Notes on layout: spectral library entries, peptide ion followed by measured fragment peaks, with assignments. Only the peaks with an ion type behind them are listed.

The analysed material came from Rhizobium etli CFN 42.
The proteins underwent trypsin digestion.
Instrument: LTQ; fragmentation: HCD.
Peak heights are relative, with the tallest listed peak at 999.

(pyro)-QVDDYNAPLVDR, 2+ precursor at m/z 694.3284
136.076 270 Imm-Y
175.119 318 y1+
183.113 114 a2+
211.108 86 b2+
231.062 110 internal DD
290.147 203 y2+
326.135 104 b3+
389.215 89 y3+
441.163 431 b4+
576.232 66 a5+
599.353 999 y5+
604.226 69 b5+
670.390 455 y6+
767.408 107 y7-NH3+
784.433 587 y7+
789.306 314 b7+
947.495 143 y8+
Estimated confidence: 99%

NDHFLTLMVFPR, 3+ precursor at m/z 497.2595
110.072 163 Imm-H
120.081 160 Imm-F
175.119 225 y1+
203.122 119 internal MV-CO
231.117 51 internal MV
255.146 159 y2-NH3+
272.172 249 y2+
349.127 50 b3-H2O+
367.137 140 b3+
402.213 50 y3-NH3+
419.241 597 y3+
514.206 183 b4+
518.310 999 y4+
627.290 166 b5+
649.351 692 y5+
710.327 448 b6-H2O+
728.337 231 b6+
762.435 107 y6+
823.411 255 b7-H2O+
841.423 191 b7+
972.463 92 b8+
Estimated confidence: 99%